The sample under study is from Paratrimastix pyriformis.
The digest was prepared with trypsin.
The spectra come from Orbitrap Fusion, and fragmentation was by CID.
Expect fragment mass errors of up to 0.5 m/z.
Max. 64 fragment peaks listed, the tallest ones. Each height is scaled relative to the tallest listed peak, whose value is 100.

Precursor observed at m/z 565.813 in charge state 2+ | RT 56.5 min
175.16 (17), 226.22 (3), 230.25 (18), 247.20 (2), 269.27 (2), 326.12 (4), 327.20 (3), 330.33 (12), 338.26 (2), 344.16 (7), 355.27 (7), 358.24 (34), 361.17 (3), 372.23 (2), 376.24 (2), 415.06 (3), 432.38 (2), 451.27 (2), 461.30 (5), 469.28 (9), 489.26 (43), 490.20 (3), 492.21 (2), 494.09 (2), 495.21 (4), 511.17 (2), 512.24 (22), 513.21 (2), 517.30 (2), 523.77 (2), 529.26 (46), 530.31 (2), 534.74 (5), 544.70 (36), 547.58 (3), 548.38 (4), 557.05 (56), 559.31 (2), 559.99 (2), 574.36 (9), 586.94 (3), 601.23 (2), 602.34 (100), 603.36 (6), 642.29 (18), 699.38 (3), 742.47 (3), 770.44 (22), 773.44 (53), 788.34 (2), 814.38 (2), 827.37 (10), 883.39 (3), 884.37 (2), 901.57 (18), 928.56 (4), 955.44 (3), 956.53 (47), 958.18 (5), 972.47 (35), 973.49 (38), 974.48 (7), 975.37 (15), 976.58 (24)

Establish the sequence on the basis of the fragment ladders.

Precursor neutral mass is 1129.611 Da (m/z 565.813, charge state 2+).

y series, read from the C-terminus, beginning at water plus a proton (19.018):
y1 175.16: +156.14 = R
y ion 361.17: +186.01 = a mass that would fit W, or A + D, or E + G, or S + V
y ion 529.26: +168.09 = a mass that would fit A + P
y ion 642.29: +113.03 = L/I
y ion 773.44: +131.15 = M
Final y -> MH+: 357.18 = Q with the terminal +229.16

Starting from a proton (1.007), the b series reads from the N-terminus:
b1 358.24: +357.23 = Q with the terminal +229.16
b2 489.26: +131.02 = M
b3 602.34: +113.08 = L/I
b4 699.38: +97.04 = P
b5 770.44: +71.06 = A
b6 827.37: +56.93 = G
b7 956.53: +129.16 = E
What is left from the last b ion to MH+ less water: 156.08 = R

Matched peptide: (+229.16)-QMIPAGER. Calculated mass: 1129.612 Da. Telling L from I takes more than these masses.

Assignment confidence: high, 99%
Interpreted peaks:
175.16 y1
330.33 a1
344.16 y3-NH3
358.24 b1
361.17 y3
461.30 a2
489.26 b2
490.20 b2 13C
511.17 y5-H2O
512.24 y5-NH3
513.21 y5-NH3 13C
529.26 y5
530.31 y5 13C
557.05 precursor-H2O 2+
574.36 a3
602.34 b3
603.36 b3 13C
642.29 y6
699.38 b4
742.47 a5
770.44 b5
773.44 y7
827.37 b6
928.56 a7
956.53 b7